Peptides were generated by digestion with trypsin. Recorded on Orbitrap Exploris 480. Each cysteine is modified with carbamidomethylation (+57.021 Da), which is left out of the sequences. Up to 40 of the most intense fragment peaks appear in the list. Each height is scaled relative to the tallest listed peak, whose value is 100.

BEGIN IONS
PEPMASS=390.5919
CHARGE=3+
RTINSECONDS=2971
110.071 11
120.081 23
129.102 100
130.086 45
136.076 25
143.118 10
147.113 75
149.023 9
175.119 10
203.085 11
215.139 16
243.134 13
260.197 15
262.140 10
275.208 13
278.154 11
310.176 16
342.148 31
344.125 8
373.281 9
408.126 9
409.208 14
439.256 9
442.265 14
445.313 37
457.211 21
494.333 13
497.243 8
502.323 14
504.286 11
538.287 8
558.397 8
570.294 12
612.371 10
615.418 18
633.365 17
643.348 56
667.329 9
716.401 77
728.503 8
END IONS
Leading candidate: KLAELGLGLKK
How sure: 99%
Modifications: none
Elemental formula: C54H100N14O14
Cleavages seen: 6 of 10
Order not shown by the fragments: K1-E4, G8-L9
What each peak is: y1 at 147.113; y2 at 275.208; y4 at 445.313; y5 at 558.397; y6 at 615.418; y7 at 728.503; b4 at 442.265; b6 at 612.371; y1-H2O at 129.102; y1-NH3 at 130.086